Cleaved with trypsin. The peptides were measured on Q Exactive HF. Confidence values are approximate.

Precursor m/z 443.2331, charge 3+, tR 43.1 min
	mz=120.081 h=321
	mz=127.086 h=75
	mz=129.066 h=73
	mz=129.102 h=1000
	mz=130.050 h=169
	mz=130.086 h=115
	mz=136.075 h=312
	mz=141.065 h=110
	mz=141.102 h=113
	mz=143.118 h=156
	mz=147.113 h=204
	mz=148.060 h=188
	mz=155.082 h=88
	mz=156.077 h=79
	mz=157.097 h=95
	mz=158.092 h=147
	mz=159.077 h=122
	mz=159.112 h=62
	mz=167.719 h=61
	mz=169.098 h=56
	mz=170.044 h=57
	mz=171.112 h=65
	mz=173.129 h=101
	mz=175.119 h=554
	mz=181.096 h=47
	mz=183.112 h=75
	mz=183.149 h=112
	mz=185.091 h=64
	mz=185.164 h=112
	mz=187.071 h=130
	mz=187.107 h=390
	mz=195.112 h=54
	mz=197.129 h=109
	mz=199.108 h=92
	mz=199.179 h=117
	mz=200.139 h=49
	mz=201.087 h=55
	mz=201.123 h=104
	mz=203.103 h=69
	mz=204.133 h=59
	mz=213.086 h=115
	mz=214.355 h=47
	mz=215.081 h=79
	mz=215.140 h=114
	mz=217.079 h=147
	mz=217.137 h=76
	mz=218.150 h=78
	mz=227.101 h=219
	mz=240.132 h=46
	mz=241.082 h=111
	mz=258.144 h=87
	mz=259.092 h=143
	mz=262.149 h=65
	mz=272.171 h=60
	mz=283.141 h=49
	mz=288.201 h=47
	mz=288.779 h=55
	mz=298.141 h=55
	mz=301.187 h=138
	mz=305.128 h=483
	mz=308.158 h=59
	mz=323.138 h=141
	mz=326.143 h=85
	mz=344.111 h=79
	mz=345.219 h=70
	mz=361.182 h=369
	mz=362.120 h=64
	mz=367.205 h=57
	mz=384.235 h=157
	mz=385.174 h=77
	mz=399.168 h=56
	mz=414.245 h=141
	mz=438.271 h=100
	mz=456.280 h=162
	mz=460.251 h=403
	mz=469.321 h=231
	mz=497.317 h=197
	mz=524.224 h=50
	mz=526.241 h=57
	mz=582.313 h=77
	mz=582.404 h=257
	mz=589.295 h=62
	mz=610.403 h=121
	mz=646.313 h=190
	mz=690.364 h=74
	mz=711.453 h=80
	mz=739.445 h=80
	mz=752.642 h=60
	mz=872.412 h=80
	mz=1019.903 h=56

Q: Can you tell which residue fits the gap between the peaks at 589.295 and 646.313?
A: Peak-to-peak difference 57.018; matches glycine (G), residue mass 57.021.

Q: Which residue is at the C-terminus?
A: Arginine (R).

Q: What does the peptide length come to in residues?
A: Length: 12 residues.

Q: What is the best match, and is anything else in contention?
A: DVKLPEGEVGER
Confidence in the match: confident, 99%

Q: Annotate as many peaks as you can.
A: 158.092 [y1-NH3], 175.119 [y1], 181.096 [y3^2+], 187.107 [a2], 361.182 [y3], 438.271 [b4-H2O], 456.280 [b4], 460.251 [y4], 589.295 [y5], 646.313 [y6], 872.412 [y8]